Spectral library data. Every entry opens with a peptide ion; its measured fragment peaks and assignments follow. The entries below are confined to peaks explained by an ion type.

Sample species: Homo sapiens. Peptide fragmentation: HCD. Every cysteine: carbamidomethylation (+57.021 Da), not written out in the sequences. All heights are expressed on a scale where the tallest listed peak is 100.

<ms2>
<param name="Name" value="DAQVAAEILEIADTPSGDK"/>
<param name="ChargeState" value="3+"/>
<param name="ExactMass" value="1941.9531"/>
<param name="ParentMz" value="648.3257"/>
<msms>
  <p mz="101.071" intensity="68" label="imm(Q)"/>
  <p mz="102.055" intensity="54" label="imm(E)"/>
  <p mz="129.103" intensity="69" label="y1-18"/>
  <p mz="130.086" intensity="51" label="y1-17"/>
  <p mz="147.113" intensity="83" label="y1"/>
  <p mz="159.076" intensity="44" label="a2"/>
  <p mz="187.072" intensity="38" label="b2"/>
  <p mz="315.129" intensity="57" label="b3"/>
  <p mz="414.198" intensity="23" label="b4"/>
  <p mz="485.236" intensity="27" label="b5"/>
  <p mz="503.246" intensity="92" label="y5"/>
  <p mz="556.273" intensity="30" label="b6"/>
  <p mz="604.290" intensity="48" label="y6"/>
  <p mz="685.314" intensity="31" label="b7"/>
  <p mz="719.319" intensity="50" label="y7"/>
  <p mz="790.362" intensity="100" label="y8"/>
  <p mz="798.393" intensity="35" label="b8"/>
  <p mz="903.443" intensity="53" label="y9"/>
  <p mz="1032.476" intensity="32" label="y10"/>
</msms>
</ms2>
Probability correct: 99%

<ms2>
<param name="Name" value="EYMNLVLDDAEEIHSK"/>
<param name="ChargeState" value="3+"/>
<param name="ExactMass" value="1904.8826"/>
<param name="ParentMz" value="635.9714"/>
<msms>
  <p mz="136.076" intensity="18" label="imm(Y)"/>
  <p mz="147.113" intensity="10" label="y1"/>
  <p mz="185.166" intensity="10" label="internal LV-28"/>
  <p mz="200.140" intensity="8" label="internal NL-28"/>
  <p mz="213.161" intensity="11" label="internal LV"/>
  <p mz="228.135" intensity="9" label="internal NL"/>
  <p mz="229.120" intensity="10" label="internal LD"/>
  <p mz="234.146" intensity="9" label="y2"/>
  <p mz="246.092" intensity="20" label="internal MN"/>
  <p mz="265.119" intensity="32" label="a2"/>
  <p mz="293.115" intensity="11" label="b2"/>
  <p mz="327.204" intensity="10" label="internal NLV"/>
  <p mz="359.174" intensity="11" label="internal MNL"/>
  <p mz="371.203" intensity="13" label="y3"/>
  <p mz="406.145" intensity="16" label="b3-18"/>
  <p mz="520.187" intensity="15" label="b4-18"/>
  <p mz="522.242" intensity="13" label="y9^2"/>
  <p mz="538.602" intensity="8" label="y14^3"/>
  <p mz="569.774" intensity="16" label="y10-18^2"/>
  <p mz="570.261" intensity="10" label="y10-17^2"/>
  <p mz="578.780" intensity="100" label="y10^2"/>
  <p mz="613.335" intensity="14" label="y5"/>
  <p mz="619.314" intensity="8" label="y11-18^2"/>
  <p mz="628.315" intensity="86" label="y11^2"/>
  <p mz="633.274" intensity="35" label="b5-18"/>
  <p mz="651.285" intensity="9" label="b5"/>
  <p mz="684.855" intensity="39" label="y12^2"/>
  <p mz="733.364" intensity="16" label="y13-17^2"/>
  <p mz="741.878" intensity="40" label="y13^2"/>
  <p mz="742.376" intensity="43" label="y6"/>
  <p mz="798.882" intensity="10" label="y14-17^2"/>
  <p mz="807.398" intensity="29" label="y14^2"/>
  <p mz="813.407" intensity="14" label="y7"/>
  <p mz="928.435" intensity="20" label="y8"/>
  <p mz="1043.468" intensity="34" label="y9"/>
  <p mz="1156.549" intensity="48" label="y10"/>
  <p mz="1255.621" intensity="10" label="y11"/>
</msms>
</ms2>
Probability correct: 99%